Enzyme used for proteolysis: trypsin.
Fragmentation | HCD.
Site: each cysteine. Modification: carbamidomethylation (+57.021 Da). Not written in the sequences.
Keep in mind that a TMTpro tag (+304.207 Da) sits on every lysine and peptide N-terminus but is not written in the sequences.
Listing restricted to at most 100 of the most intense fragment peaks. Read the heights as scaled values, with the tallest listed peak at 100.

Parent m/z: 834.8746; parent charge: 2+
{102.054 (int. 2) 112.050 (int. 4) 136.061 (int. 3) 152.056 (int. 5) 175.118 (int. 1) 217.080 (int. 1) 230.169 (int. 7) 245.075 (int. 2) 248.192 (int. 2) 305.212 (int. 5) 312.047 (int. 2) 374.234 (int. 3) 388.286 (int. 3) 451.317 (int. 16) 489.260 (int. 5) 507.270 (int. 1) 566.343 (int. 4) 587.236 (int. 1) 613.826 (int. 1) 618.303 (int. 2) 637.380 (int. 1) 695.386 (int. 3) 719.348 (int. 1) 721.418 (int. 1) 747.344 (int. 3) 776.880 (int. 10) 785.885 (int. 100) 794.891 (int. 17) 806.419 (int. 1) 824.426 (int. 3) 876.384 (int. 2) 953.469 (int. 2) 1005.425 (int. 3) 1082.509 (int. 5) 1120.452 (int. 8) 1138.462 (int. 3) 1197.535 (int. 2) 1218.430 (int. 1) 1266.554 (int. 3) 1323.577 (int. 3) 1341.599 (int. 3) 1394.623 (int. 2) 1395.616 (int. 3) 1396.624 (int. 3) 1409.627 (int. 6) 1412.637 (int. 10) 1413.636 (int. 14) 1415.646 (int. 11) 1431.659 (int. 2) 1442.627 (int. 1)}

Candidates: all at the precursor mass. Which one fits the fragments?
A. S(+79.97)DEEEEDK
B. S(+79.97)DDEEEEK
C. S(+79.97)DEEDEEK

A, sequence S(+79.97)DEEEEDK. Tally of matched b and y ions: 9 for A, 5 for B and 7 for C.

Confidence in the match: 99%
Peak annotations: 785.885: prec-98^2+, 451.317: y1, 1120.452: b7-98, 1082.509: y6, 305.212: whole tag, 489.260: b2-98, 566.343: y2, 695.386: y3, 1005.425: b6-98, 824.426: y4, 747.344: b4-98, 1197.535: y7, 618.303: b3-98, 876.384: b5-98, 953.469: y5, 245.075: int. DE, 102.054: immonium E, 587.236: b2, 1218.430: b7, 217.080: int. DE-28, 806.419: y4-18